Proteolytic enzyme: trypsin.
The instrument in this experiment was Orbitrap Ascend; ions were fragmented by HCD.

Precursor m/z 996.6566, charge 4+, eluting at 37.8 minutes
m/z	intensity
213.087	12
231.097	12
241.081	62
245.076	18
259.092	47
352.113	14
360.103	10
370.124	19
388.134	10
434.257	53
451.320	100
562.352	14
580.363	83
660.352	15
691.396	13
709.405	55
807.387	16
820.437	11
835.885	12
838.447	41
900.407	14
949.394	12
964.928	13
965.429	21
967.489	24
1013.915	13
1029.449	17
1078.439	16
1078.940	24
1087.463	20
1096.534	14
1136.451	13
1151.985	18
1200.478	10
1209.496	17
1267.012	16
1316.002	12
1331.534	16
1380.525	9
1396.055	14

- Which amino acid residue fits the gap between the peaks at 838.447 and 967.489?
  gap=129.042; residue=glutamate (E); residue mass=129.043

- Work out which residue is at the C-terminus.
  K, lysine.

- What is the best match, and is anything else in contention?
  [+304.2071]-EPEM[+15.9949]PGPREES[+79.9663]EEEEDEDDEEEEEEEK[+304.2071]
Certainty: 99%
Close rivals: none found

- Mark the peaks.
  EE-CO internal at 231.097, EE-H2O internal at 241.081, ED internal at 245.076, EE internal at 259.092, DED internal at 360.103, EEE-H2O internal at 370.124, EEE internal at 388.134, b1 at 434.257, y1 at 451.320, y2-H2O at 562.352, y2 at 580.363, b3 at 660.352, y3-H2O at 691.396, y3 at 709.405, b4 at 807.387, y4-H2O at 820.437, b12-H3PO4 2+ at 835.885, y4 at 838.447, b13-H3PO4 2+ at 900.407, b13 2+ at 949.394, b14-H3PO4 2+ at 964.928, b14-H3PO4 2+ isotope at 965.429, y5 at 967.489, b14 2+ at 1013.915, b15-H3PO4 2+ at 1029.449, b15 2+ at 1078.439, b15 2+ isotope at 1078.940, y6 at 1096.534, b17 2+ at 1200.478

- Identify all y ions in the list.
  y1, y2, y3, y4, y5 and y6.

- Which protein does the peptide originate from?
  Protein DEK (DEK, P35659), residues 22 to 48.